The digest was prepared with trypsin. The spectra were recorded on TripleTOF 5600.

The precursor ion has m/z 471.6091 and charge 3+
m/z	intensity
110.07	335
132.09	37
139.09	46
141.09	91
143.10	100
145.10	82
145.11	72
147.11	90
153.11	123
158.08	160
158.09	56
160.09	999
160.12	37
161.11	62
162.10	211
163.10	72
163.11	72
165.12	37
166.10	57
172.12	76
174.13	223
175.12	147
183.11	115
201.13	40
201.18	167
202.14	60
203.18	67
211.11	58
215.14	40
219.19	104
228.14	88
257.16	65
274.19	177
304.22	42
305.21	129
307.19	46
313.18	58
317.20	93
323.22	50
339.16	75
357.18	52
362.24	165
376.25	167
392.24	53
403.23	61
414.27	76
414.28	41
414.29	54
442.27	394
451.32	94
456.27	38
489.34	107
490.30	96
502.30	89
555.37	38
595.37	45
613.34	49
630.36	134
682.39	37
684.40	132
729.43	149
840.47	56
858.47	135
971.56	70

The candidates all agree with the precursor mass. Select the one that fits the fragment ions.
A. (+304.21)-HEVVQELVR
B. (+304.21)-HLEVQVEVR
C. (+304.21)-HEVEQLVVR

Chosen: B ((+304.21)-HLEVQVEVR). The counts of b and y ions that match are 4 for A, 13 for B and 4 for C.

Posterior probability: 99%
Matched peaks: 110.07 = imm. H; 158.09 = y1-NH3; 175.12 = y1; 257.16 = y2-NH3; 274.19 = y2; 305.21 = cleaved tag; 357.18 = int. EVQ; 392.24 = b4++; 403.23 = y3; 414.28 = a1; 442.27 = b1; 456.27 = b5++; 502.30 = y4; 555.37 = b2; 613.34 = y5-NH3; 630.36 = y5; 684.40 = b3; 729.43 = y6; 840.47 = y7-H2O; 858.47 = y7; 971.56 = y8